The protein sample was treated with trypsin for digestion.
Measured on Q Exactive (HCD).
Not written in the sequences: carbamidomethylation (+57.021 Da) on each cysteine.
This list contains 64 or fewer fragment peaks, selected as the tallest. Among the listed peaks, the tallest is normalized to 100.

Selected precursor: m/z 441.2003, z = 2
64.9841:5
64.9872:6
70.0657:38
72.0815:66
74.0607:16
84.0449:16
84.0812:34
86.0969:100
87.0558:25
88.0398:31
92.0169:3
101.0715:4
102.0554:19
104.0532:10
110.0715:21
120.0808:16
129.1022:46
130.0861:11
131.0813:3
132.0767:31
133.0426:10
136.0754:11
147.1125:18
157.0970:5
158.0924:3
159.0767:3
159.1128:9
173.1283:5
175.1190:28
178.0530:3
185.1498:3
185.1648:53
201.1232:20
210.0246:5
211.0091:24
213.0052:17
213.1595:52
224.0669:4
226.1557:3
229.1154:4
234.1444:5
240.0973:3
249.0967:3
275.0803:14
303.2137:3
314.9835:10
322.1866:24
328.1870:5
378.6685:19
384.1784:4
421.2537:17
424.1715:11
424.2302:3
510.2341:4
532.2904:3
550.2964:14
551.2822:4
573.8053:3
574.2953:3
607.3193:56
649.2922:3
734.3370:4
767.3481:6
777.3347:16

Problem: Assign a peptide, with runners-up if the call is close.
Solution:
1. NCGEVFR, firm, 99%

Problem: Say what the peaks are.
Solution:
72.0815 imm. V
84.0449 imm. E-H2O
87.0558 a1
102.0554 imm. E
120.0808 imm. F
133.0426 imm. C(cam)
158.0924 y1-NH3
175.1190 y1
275.0803 b2
322.1866 y2
384.1784 y6++
421.2537 y3
532.2904 y4-H2O
550.2964 y4
607.3193 y5
767.3481 y6